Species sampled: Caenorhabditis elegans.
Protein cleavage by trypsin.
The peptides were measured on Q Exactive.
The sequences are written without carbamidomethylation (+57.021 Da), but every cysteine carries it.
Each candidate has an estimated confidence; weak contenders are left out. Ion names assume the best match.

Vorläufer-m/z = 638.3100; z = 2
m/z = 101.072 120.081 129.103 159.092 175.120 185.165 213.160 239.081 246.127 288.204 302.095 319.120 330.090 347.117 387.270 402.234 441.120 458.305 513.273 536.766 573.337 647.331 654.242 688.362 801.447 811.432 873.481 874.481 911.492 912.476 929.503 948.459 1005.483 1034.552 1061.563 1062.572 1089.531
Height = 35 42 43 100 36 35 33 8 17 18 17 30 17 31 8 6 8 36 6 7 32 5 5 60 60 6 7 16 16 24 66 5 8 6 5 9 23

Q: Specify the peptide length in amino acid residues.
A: A total of 10 residues.

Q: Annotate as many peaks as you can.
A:
y1 +R: 175.120
y2 +L: 288.204
y3 +V: 387.270
y4 +A: 458.305
y5 +D: 573.337
y6 +D: 688.362
y7 +I: 801.447
y8 +Q: 929.503
y9 +C: 1089.531
b2 +WC: 347.117
y8-H2O: 911.492
y8-NH3: 912.476
y9-NH3 2+: 536.766
a2: 319.120
internal VL-CO: 185.165
internal VL: 213.160
internal DDA: 302.095
imm(Q): 101.072
imm(W): 159.092

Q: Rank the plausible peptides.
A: WCQIDDAVLR (prob. 99%)

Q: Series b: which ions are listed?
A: b2.

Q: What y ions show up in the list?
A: y1, y2, y3, y4, y5, y6, y7, y8 and y9.

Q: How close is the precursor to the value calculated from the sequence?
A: The m/z calculates to 638.3112, so the error is -1.8 ppm.